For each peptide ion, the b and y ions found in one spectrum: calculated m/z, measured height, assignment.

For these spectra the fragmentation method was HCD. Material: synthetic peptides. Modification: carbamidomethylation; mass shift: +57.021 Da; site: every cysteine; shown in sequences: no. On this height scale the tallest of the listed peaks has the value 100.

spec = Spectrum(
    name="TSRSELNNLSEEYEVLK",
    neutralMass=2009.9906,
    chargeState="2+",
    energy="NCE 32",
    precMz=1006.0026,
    ions=[
    (1652.740, 22, "b(14)"),
    (1360.634, 33, "b(12)"),
    (1231.591, 33, "b(11)"),
    (1102.549, 22, "b(10)"),
    (1015.517, 56, "b(9)"),
    (996.488, 11, "y(8)"),
    (902.433, 11, "b(8)"),
    (876.408, 11, "b(15)^2"),
    (826.874, 44, "b(14)^2"),
    (788.390, 11, "b(7)"),
    (780.414, 11, "y(6)"),
    (762.352, 22, "b(13)^2"),
    (680.821, 44, "b(12)^2"),
    (674.347, 11, "b(6)"),
    (651.371, 22, "y(5)"),
    (561.263, 22, "b(5)"),
    (488.308, 22, "y(4)"),
    (359.265, 44, "y(3)"),
    (260.197, 100, "y(2)"),
    (147.113, 56, "y(1)")
]
)

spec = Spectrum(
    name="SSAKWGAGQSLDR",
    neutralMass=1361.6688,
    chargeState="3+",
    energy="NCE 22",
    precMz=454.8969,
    ions=[
    (989.480, 6, "y(9)"),
    (873.421, 5, "b(9)"),
    (803.401, 4, "y(8)"),
    (746.379, 7, "y(7)"),
    (745.363, 15, "b(8)"),
    (688.341, 20, "b(7)"),
    (675.342, 17, "y(6)"),
    (638.326, 25, "y(12)^2"),
    (618.321, 16, "y(5)"),
    (617.304, 10, "b(6)"),
    (594.810, 99, "y(11)^2"),
    (560.283, 28, "b(5)"),
    (559.291, 15, "y(10)^2"),
    (495.244, 7, "y(9)^2"),
    (490.262, 100, "y(4)"),
    (480.730, 5, "b(10)^2"),
    (437.214, 20, "b(9)^2"),
    (403.230, 25, "y(3)"),
    (374.203, 11, "b(4)"),
    (373.693, 3, "y(7)^2"),
    (373.185, 6, "b(8)^2"),
    (344.674, 5, "b(7)^2"),
    (338.175, 6, "y(6)^2"),
    (309.664, 7, "y(5)^2"),
    (290.146, 14, "y(2)"),
    (245.635, 9, "y(4)^2"),
    (175.119, 7, "y(1)"),
    (175.071, 31, "b(2)")
]
)

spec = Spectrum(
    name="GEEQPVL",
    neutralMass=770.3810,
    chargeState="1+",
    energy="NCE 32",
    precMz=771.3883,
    ions=[
    (640.294, 6, "b(6)"),
    (541.225, 8, "b(5)"),
    (456.282, 3, "y(4)"),
    (444.173, 20, "b(4)"),
    (328.223, 100, "y(3)"),
    (316.114, 19, "b(3)"),
    (231.170, 15, "y(2)"),
    (187.071, 15, "b(2)")
]
)

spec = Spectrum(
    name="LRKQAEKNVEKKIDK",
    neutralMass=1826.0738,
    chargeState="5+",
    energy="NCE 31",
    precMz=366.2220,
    ions=[
    (760.456, 21, "y(6)"),
    (726.426, 38, "b(6)"),
    (631.414, 27, "y(5)"),
    (551.335, 24, "y(9)^2"),
    (503.319, 57, "y(4)"),
    (484.785, 24, "b(8)^2"),
    (442.261, 12, "b(11)^3"),
    (434.586, 18, "y(11)^3"),
    (430.266, 44, "y(7)^2"),
    (427.764, 52, "b(7)^2"),
    (398.287, 84, "b(3)"),
    (380.732, 14, "y(6)^2"),
    (375.224, 72, "y(3)"),
    (363.716, 27, "b(6)^2"),
    (316.211, 27, "y(5)^2"),
    (299.195, 12, "b(5)^2"),
    (287.180, 13, "y(7)^3"),
    (270.192, 45, "b(2)"),
    (263.677, 23, "b(4)^2"),
    (262.140, 100, "y(2)"),
    (147.113, 93, "y(1)")
]
)

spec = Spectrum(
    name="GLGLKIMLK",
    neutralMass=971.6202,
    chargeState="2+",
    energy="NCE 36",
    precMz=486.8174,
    ions=[
    (826.522, 10, "b(8)"),
    (802.522, 98, "y(7)"),
    (745.500, 16, "y(6)"),
    (713.438, 44, "b(7)"),
    (632.416, 63, "y(5)"),
    (582.397, 52, "b(6)"),
    (504.321, 63, "y(4)"),
    (469.313, 22, "b(5)"),
    (458.307, 27, "y(8)^2"),
    (401.765, 47, "y(7)^2"),
    (391.237, 56, "y(3)"),
    (341.218, 21, "b(4)"),
    (316.712, 8, "y(5)^2"),
    (260.197, 51, "y(2)"),
    (228.134, 60, "b(3)"),
    (171.113, 52, "b(2)"),
    (147.113, 100, "y(1)")
]
)